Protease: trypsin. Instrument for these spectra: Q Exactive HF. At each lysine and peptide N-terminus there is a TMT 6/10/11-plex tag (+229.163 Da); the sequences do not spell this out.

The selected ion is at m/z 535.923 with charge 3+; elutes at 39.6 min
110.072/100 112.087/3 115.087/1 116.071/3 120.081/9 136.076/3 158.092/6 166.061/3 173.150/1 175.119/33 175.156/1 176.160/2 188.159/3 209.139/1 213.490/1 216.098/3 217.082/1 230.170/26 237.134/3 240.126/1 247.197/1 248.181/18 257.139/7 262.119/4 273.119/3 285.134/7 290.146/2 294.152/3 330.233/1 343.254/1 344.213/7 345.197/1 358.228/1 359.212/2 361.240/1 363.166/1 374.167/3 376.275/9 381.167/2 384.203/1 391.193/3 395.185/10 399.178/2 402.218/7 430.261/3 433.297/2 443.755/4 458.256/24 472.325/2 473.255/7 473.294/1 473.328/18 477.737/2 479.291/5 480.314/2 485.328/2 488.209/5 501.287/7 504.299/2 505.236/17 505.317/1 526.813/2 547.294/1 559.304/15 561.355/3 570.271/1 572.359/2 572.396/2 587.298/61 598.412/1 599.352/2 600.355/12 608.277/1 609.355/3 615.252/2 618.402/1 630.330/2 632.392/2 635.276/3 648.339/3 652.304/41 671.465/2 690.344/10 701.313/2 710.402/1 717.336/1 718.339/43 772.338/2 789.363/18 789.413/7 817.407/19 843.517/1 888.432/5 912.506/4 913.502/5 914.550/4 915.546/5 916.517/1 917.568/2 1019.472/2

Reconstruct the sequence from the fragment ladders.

The neutral mass is 1604.747 Da for the 3+ precursor at m/z 535.923.

y ions in order from the C-terminus, measured from water plus a proton (19.018):
y1 175.119: +156.101 = R
y2 290.146: +115.027 = D
y3 391.193: +101.047 = T
y4 505.236: +114.043 = N
y5 652.304: +147.068 = F
y6 789.363: +137.059 = H
y7 888.432: +99.069 = V
y8 1019.472: +131.040 = M
Going from the last y ion to the whole peptide (MH+): 586.28 = unidentified residues

b-ion series, N-terminus onward, starting at 1.007 (a proton):
b1 344.213: +343.206 = N with the terminal +229.16
b2 458.256: +114.043 = N
b3 587.298: +129.042 = E
b4 718.339: +131.041 = M
b5 817.407: +99.068 = V

Result: NNEMVHFNTDR, 1604.757 Da (calculated).

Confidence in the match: 99%
Annotation:
| m/z | ion |
|---|---|
| 110.072 | Imm-H |
| 112.087 | Imm-R-NH3 |
| 120.081 | Imm-F |
| 158.092 | y1-NH3 |
| 175.119 | y1 |
| 209.139 | VH-CO internal |
| 216.098 | NT internal |
| 217.082 | TD internal |
| 230.170 | intact tag |
| 237.134 | VH internal |
| 257.139 | HF-CO internal |
| 262.119 | FN internal |
| 273.119 | y2-NH3 |
| 285.134 | HF internal |
| 290.146 | y2 |
| 344.213 | b1 |
| 363.166 | FNT internal |
| 374.167 | y3-NH3 |
| 384.203 | VHF internal |
| 391.193 | y3 |
| 395.185 | y6(2+) |
| 399.178 | HFN internal |
| 430.261 | a2 |
| 458.256 | b2 |
| 477.737 | b6(2+) |
| 488.209 | y4-NH3 |
| 505.236 | y4 |
| 559.304 | a3 |
| 570.271 | b3-NH3 |
| 587.298 | b3 |
| 635.276 | y5-NH3 |
| 652.304 | y5 |
| 690.344 | a4 |
| 701.313 | b4-NH3 |
| 718.339 | b4 |
| 772.338 | y6-NH3 |
| 789.363 | y6 |
| 789.413 | a5 |
| 817.407 | b5 |
| 888.432 | y7 |
| 1019.472 | y8 |